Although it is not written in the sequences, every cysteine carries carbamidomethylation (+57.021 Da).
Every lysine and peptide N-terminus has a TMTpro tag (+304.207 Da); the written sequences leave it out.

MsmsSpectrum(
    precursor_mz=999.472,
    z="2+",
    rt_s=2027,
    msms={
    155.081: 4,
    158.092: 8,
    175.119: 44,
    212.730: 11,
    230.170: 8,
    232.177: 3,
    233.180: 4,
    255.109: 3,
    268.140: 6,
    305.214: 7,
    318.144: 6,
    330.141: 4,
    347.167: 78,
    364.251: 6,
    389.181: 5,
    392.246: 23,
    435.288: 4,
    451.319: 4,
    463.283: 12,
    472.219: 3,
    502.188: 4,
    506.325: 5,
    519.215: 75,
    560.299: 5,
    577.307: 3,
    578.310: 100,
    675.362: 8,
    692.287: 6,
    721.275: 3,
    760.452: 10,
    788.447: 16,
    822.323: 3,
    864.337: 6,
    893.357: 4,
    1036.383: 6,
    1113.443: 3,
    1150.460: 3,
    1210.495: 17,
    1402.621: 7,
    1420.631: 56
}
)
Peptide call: SADPLPGYATSDGDGDR
Probability: 99%
Mods: only the fixed ones
Formula: C77[13C]7H129N21[15N]2O33
Calculated monoisotopic mass: 1996.9299 Da
Share of listed intensity explained: 88%
Cleavages seen: 12 of 16
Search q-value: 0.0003
From protein: Brain-enriched guanylate kinase-associated protein (Begain, O88881)
Protein positions: 525-541
Organism: Rattus norvegicus
Precursor neutral mass: 1996.929 Da
Order taken from the database: G7-Y8, S11-D12, G13-D14, G15-D16
Peaks accounted for:
578.310  b3
347.167  y3
519.215  y5
1420.631  y14
175.119  y1
392.246  b1
1210.495  y12
788.447  b5
463.283  b2
760.452  a5
158.092  y1-NH3
675.362  b4
1402.621  y14-H2O
305.214  cleaved tag
318.144  PGY internal
364.251  a1
389.181  PGYA internal
560.299  b3-H2O
893.357  y9
330.141  y3-NH3
435.288  a2
155.081  PG internal
502.188  y5-NH3
721.275  y7
822.323  y8
1113.443  y11

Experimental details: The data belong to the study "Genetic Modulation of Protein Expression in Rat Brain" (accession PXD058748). Sample origin: Rattus norvegicus. Sample conditions: material: whole brain. The digestion used trypsin. Mass spectrometer Orbitrap Fusion, fragmentation HCD.